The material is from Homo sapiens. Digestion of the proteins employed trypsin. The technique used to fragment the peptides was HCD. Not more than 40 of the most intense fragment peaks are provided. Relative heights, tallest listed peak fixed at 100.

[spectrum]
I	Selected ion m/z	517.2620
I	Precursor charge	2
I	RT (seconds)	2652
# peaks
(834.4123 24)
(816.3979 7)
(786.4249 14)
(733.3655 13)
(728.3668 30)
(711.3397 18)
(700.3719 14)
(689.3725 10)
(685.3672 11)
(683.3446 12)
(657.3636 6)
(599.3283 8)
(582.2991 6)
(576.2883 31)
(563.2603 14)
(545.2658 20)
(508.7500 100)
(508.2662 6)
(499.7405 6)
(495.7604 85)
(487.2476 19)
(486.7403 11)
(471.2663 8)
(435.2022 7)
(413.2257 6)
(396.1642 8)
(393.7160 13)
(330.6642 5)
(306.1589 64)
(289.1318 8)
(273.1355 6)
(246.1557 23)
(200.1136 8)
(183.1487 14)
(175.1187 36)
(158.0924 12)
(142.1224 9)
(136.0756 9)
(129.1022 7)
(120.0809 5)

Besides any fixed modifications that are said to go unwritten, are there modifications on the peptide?
Yes, record carbamylation on the N-terminus.

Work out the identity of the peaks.
y1	175.1187
y2	306.1589
y3	435.2022
y4	563.2603
y6	733.3655
y7	834.4123
b1	200.1136
b4	471.2663
b5	599.3283
b6	728.3668
y1-NH3	158.0924
y2-NH3	289.1318
y7-H2O	816.3979
b5-NH3	582.2991
b6-NH3	711.3397
a6	700.3719
p-NH3++	508.7500

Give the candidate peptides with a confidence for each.
(carb)-RTGIQEMR (confidence 99%)

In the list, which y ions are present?
y1, y2, y3, y4, y6 and y7.

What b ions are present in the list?
b1, b4, b5 and b6.

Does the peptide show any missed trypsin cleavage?
The chain stayed uncut after R1, which makes 1.